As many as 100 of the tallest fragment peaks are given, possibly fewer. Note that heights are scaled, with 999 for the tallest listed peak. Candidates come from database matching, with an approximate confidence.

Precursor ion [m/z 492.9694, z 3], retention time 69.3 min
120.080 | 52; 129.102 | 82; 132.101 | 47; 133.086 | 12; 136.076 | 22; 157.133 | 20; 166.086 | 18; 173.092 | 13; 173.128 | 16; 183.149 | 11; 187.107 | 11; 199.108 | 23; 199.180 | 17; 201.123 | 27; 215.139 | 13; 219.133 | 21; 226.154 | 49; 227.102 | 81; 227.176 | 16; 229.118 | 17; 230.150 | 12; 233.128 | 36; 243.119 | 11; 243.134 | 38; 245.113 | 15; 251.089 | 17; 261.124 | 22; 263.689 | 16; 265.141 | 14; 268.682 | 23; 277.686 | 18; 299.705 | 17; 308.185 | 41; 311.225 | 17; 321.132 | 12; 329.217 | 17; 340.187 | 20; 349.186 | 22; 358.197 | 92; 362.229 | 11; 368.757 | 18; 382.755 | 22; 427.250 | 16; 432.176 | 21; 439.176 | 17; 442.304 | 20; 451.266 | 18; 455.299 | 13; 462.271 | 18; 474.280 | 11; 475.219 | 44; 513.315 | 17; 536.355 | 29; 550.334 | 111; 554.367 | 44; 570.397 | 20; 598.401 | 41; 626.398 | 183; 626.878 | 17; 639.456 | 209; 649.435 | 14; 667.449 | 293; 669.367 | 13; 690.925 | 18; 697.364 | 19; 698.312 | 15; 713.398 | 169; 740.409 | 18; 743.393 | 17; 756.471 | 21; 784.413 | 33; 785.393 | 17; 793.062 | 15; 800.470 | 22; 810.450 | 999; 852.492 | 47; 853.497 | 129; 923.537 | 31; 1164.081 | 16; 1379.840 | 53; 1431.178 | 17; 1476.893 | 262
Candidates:
#1 PKTKVIPYVRYL [99%]
PTMs: none
Formula: C72H117N17O16
Intensity explained: 61%
Cleavages seen: 9 of 11
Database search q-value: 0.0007
Protein's organism: Bos taurus
Order not fixed by the main ion series: T3-K4, R10-Y11
Annotation:
y(1)	132.101
Y immonium	136.076
b(2)	226.154
int(KT)	230.150
int(PY-CO)	233.128
int(PY)	261.124
b(5)-H2O²⁺	268.682
b(5)²⁺	277.686
int(TKV)	329.217
b(7)²⁺	382.755
int(TKVI)	442.304
y(3)	451.266
b(4)	455.299
y(7)²⁺	462.271
b(5)-H2O	536.355
y(4)	550.334
b(5)	554.367
a(6)	639.456
b(6)-H2O	649.435
b(6)	667.449
y(5)	713.398
y(6)	810.450
y(7)	923.537
y(11)	1379.840
p	1476.893
Looks chimeric with: LATRALPEL (2+, m/z 492.30): y(3) 358.197, b(5) 513.315, b(6) 626.398, b(8) 852.492

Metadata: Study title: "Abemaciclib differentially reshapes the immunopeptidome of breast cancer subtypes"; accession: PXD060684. Source organism: Homo sapiens. Conditions of this sample: strain: CAMA-1; material: cell line; health: breast adenocarcinoma (HR+); treatment: abemaciclib. Was there a digestion step? No, the peptides were measured without protease treatment. Acquisition instrument: LTQ FT.